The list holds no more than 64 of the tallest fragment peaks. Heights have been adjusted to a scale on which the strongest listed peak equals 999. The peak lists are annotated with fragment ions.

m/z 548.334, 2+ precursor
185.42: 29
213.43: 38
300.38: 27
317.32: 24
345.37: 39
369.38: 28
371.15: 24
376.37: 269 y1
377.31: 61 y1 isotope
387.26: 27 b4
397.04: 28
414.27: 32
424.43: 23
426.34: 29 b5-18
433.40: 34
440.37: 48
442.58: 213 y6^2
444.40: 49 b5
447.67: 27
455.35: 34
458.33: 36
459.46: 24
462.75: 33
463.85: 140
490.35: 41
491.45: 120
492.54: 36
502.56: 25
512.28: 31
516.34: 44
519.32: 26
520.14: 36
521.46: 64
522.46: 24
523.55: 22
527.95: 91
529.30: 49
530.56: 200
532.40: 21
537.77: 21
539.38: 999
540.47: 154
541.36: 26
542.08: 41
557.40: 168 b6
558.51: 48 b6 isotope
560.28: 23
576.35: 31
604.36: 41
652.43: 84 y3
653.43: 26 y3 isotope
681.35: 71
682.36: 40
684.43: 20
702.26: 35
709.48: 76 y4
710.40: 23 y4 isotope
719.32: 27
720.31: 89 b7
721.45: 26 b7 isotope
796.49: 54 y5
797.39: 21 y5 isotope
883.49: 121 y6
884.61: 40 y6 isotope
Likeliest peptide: LVSSGIYK[TMT6plex] - firm
Molecular formula: C48[13C]4H87N10[15N]O14
Theoretical neutral mass: 1094.6539 Da
Explained intensity: 32%
Taxon: Mus musculus

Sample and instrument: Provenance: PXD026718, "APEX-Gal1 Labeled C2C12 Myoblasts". Taxon: Mus musculus. Experimental condition: strain: C2C12; material: myoblast cells; treatment: APEX-galectin-1 proximity labeling; extract: streptavidin enrichment of biotinylated proteins. Cleavage enzyme: trypsin. Spectra from Orbitrap Fusion, fragmentation method CID. The fragment scans are low resolution (about ±0.5 m/z).